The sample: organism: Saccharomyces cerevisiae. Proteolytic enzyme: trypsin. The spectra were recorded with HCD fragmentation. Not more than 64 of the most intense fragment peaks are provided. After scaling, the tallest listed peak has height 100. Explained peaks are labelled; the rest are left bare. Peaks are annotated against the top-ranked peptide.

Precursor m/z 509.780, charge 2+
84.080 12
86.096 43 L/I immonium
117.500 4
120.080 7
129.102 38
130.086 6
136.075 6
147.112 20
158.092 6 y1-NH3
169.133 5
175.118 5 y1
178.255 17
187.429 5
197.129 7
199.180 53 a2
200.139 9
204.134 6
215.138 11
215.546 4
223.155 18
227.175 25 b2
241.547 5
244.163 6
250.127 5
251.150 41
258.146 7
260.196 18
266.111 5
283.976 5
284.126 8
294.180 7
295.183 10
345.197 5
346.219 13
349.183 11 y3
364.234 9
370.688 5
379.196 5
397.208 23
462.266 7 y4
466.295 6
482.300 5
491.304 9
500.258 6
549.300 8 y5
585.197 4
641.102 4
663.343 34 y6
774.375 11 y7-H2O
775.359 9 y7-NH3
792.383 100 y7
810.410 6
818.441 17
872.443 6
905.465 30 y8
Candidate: ILENSISSR, probability 99%
PTMs: none
Molecular formula: C42H75N13O16
Monoisotopic mass: 1017.5455 Da
Share of listed intensity explained: 45%